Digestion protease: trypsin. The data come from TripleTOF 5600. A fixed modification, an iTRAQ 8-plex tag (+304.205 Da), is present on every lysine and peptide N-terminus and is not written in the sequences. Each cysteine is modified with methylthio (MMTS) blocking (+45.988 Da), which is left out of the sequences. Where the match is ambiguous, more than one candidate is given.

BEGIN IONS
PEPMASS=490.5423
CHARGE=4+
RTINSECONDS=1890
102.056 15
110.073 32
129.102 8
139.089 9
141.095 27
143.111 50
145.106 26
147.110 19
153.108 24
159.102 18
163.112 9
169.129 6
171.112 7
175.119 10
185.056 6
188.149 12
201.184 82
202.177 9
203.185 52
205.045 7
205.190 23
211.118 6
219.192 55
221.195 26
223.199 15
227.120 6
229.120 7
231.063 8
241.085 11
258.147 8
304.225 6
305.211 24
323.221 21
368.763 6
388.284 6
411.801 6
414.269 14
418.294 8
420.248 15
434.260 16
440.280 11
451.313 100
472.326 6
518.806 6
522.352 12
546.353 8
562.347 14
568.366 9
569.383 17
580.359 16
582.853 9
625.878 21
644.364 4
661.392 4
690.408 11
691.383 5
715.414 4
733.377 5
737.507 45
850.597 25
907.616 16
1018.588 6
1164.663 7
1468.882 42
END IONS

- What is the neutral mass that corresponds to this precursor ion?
  1958.140 Da, found by subtracting 1.00728 from the m/z and multiplying the difference by 4.

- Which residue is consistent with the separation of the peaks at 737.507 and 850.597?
  With a residue mass of 113.084, leucine or isoleucine (L/I) matches the gap of 113.090.

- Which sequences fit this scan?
  KIGLDDEEK
Probability correct: 0.99

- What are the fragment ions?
  - 102.056: Imm-E
- 305.211: whole tag
- 451.313: y1
- 562.347: y2-H2O
- 568.366: b5++
- 580.359: y2
- 625.878: b6++
- 690.408: b7++
- 691.383: y3-H2O
- 737.507: b1
- 850.597: b2
- 907.616: b3

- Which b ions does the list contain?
  b1, b2, b3, b5, b6 and b7.

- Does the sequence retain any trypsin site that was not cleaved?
  Count: 1. Location: after K1.